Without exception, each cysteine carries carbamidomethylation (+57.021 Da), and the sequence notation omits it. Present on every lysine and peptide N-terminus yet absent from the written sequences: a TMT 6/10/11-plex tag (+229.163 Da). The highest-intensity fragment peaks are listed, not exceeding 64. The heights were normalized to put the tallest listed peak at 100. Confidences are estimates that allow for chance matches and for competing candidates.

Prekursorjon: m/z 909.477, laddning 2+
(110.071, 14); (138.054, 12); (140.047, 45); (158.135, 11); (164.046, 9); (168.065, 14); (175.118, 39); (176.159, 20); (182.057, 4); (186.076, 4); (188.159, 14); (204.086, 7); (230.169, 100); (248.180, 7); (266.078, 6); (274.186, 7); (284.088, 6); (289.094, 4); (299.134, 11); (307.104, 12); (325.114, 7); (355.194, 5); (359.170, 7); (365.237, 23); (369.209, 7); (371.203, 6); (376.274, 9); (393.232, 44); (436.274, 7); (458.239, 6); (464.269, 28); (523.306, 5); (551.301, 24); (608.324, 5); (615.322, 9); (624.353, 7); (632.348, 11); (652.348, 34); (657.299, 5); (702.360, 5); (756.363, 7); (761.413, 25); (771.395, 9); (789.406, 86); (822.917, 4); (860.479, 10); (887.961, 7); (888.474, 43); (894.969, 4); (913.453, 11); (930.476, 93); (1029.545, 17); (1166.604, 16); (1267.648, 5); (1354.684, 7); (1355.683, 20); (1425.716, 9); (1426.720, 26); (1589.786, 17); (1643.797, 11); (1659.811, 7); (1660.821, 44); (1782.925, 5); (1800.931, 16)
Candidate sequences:
1) YASTHVPNSPFNVR: high
PTMs: only the fixed ones; Theoretical neutral mass: 1816.9423 Da; Backbone bonds with an ion: 9 of 13; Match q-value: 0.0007; Source protein: Calponin-homology (CH) domain-containing protein (NEMVEDRAFT_v1g239614, A7RNL3); Species: Nematostella vectensis; Neutral mass: 1816.939 Da
Assignments: 175.118 y1+ | 274.186 y2+ | 632.348 y5+ | 930.476 y8+ | 1029.545 y9+ | 1166.604 y10+ | 1267.648 y11+ | 1354.684 y12+ | 1425.716 y13+ | 393.232 b1+ | 464.269 b2+ | 551.301 b3+ | 652.348 b4+ | 789.406 b5+ | 888.474 b6+ | 371.203 y3-NH3+ | 615.322 y5-NH3+ | 702.360 y6-NH3+ | 913.453 y8-NH3+ | 771.395 b5-H2O+ | 365.237 a1+ | 436.274 a2+ | 523.306 a3+ | 624.353 a4+ | 761.413 a5+ | 860.479 a6+ | 299.134 int. PNS | 359.170 int. PFN | 458.239 int. PFNV | 657.299 int. PNSPFN | 110.071 immonium H | 230.169 intact tag

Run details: organism=Nematostella vectensis. Conditions of this sample: material: decellularized mesoglea (extracellular matrix). Digestion: trypsin. These spectra were measured on Q Exactive.